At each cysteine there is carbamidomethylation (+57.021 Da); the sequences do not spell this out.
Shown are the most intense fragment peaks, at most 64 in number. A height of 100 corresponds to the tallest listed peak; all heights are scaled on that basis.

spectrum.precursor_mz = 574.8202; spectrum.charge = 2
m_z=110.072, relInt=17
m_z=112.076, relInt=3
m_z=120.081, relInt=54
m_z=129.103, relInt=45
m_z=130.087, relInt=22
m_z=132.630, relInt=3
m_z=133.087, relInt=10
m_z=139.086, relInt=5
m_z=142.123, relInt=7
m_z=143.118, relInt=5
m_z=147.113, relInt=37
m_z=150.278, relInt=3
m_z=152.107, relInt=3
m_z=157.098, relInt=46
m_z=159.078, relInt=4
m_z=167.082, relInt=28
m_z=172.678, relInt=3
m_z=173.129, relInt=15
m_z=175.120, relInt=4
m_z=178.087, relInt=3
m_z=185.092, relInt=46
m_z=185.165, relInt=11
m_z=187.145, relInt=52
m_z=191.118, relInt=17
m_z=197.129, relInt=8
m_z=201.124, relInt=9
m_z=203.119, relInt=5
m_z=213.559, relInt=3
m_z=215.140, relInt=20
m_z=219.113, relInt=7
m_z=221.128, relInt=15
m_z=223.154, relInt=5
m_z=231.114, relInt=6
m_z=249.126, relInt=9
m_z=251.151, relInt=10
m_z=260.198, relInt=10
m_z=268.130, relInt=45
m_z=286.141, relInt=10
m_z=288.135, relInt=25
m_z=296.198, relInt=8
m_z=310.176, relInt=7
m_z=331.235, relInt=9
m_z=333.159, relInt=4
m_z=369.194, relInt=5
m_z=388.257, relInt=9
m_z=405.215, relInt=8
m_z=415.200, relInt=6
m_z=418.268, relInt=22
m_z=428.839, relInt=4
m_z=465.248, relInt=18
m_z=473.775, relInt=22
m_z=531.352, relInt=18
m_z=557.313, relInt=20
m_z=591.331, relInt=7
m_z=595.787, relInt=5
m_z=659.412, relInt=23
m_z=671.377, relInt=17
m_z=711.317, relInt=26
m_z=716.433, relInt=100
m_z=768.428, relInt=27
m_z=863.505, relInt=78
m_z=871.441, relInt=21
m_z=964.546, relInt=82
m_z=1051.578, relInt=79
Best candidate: PSTFGQLSALK
Assignment confidence: 0.99
Chemical formula: C52H85N13O16 | Theoretical neutral mass: 1147.6237 Da | Precursor mass error: +1.8 ppm | Explained intensity: 69%
Fragment matches: y7 = 716.433 | y9 = 964.546 | y10 = 1051.578 | y8 = 863.505 | imm. F = 120.081 | b2 = 185.092 | a2 = 157.098 | b3-H2O = 268.130 | y1-H2O = 129.103 | y1 = 147.113 | b2-H2O = 167.082 | y6 = 659.412 | y9-H2O++ = 473.775 | y1-NH3 = 130.087 | y4 = 418.268 | b9-H2O = 871.441 | y5 = 531.352 | internal TF-CO = 221.128 | internal LS-CO = 173.129 | y2 = 260.198 | b3 = 286.141 | y3 = 331.235 | internal LS = 201.124 | internal TF = 249.126 | internal TF-H2O = 231.114 | b4-H2O = 415.200 | internal SA = 159.078 | internal FGQ = 333.159

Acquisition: The sample comes from Homo sapiens. How were the ions fragmented? By HCD.